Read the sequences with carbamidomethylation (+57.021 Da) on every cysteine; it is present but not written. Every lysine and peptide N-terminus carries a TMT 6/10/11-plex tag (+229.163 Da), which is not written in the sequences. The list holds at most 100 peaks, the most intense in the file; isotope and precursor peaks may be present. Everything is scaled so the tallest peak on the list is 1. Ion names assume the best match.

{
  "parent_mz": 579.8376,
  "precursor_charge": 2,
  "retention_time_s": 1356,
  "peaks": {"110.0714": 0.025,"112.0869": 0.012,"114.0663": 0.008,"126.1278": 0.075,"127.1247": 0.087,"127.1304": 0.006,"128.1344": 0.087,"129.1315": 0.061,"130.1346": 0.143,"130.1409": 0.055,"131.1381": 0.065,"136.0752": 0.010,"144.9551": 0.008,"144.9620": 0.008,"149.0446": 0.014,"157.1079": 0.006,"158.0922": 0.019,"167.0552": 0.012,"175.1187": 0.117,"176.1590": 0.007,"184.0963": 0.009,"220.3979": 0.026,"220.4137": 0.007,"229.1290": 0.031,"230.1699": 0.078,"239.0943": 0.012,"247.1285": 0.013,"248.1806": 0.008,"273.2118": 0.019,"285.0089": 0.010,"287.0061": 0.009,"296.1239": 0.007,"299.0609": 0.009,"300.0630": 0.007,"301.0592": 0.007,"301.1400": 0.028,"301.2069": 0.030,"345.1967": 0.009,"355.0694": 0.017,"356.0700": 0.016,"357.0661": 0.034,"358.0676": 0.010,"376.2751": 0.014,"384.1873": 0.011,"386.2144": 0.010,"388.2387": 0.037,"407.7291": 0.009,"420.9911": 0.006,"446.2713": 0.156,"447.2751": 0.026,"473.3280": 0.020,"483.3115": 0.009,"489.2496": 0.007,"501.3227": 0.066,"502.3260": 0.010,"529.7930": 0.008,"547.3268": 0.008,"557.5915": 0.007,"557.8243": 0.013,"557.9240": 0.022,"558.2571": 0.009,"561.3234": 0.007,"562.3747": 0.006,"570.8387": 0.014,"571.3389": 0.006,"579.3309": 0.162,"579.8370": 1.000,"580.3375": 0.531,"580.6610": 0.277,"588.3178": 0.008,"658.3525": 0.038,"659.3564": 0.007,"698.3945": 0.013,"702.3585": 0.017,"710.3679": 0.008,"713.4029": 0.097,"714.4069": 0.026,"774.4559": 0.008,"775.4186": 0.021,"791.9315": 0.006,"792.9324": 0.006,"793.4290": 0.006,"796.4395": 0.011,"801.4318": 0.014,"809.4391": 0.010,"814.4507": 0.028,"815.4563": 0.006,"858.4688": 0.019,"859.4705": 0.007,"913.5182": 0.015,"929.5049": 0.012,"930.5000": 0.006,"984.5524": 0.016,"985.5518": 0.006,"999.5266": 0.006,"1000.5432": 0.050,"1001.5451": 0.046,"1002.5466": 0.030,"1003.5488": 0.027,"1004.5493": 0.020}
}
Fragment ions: {"112.0869": "immonium R-NH3", "126.1278": "reporter", "127.1247": "reporter", "127.1304": "reporter", "128.1344": "reporter", "129.1315": "reporter", "130.1346": "reporter", "130.1409": "reporter", "131.1381": "reporter", "157.1079": "y1-H2O+", "158.0922": "y1-NH3+", "175.1187": "y1+", "229.1290": "y2-NH3+", "230.1699": "whole tag", "273.2118": "a1+", "301.2069": "b1+", "388.2387": "b2+", "446.2713": "y4+", "447.2751": "y4+ 13C", "473.3280": "a3+", "483.3115": "b3-H2O+", "501.3227": "b3+", "502.3260": "b3+ 13C", "579.8370": "p++", "580.3375": "p++ 13C", "658.3525": "y6+", "659.3564": "y6+ 13C", "713.4029": "b5+", "714.4069": "b5+ 13C", "796.4395": "b6-H2O+", "814.4507": "b6+", "815.4563": "b6+ 13C", "858.4688": "y8+", "859.4705": "y8+ 13C", "913.5182": "b7+", "984.5524": "b8+", "985.5518": "b8+ 13C"}
Peptide: ASIPDTVAR [almost certain]
Mass error: -0.1 ppm; Intensity explained: 71%; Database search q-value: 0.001; Neutral mass: 1157.661 Da; Order not fixed by the main ion series: P4-D5

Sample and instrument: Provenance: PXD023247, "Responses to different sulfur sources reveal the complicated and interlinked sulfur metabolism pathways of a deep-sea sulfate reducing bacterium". Organism: Oceanidesulfovibrio marinus. Sample conditions: run type: fraction series; strain: CS1; material: cells. Proteins were digested with trypsin. The instrument was Q Exactive Plus, and the fragmentation method was HCD.